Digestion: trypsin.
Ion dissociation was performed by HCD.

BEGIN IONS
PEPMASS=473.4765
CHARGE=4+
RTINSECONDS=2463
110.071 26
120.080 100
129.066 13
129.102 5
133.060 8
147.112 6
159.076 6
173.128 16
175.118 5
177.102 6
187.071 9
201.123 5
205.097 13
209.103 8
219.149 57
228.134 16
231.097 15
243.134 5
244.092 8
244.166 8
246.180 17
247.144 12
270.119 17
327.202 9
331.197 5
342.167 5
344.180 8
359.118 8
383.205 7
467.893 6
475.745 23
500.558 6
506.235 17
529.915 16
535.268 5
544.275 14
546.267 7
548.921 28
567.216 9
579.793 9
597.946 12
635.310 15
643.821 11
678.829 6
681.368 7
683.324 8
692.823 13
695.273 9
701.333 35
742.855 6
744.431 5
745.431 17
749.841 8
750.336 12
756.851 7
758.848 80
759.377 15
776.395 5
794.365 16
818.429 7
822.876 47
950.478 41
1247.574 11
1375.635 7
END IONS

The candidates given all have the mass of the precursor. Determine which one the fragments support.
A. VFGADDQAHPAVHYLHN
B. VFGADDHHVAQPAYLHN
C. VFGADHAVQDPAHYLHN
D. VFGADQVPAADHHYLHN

A, which is VFGADDQAHPAVHYLHN. Totals of matched b and y ions: 21 for A, 15 for B, 16 for C and 16 for D.

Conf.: 99%
Fragment ions:
110.07 H immonium
120.08 F immonium
129.07 internal-GA
133.06 y1
159.08 internal-AD-CO
177.10 internal-FG-CO
187.07 internal-AD
205.10 internal-FG
209.10 internal-AH
219.15 a2
244.09 internal-DQ
247.14 b2
270.12 y2
342.17 y5²⁺
359.12 internal-DDQ
383.21 y3
467.89 y12³⁺
475.75 y8²⁺
506.24 y13³⁺
529.92 y14³⁺
544.28 y9²⁺
546.27 y4
548.92 y15³⁺
579.79 y10²⁺
597.95 y16³⁺
635.31 y11-NH3²⁺
643.82 y11²⁺
681.37 internal-PAVHYL
683.32 y5
692.82 y12-NH3²⁺
701.33 y12²⁺
749.84 y13-H2O²⁺
750.34 y13-NH3²⁺
758.85 y13²⁺
794.37 y14²⁺
822.88 y15²⁺
950.48 y8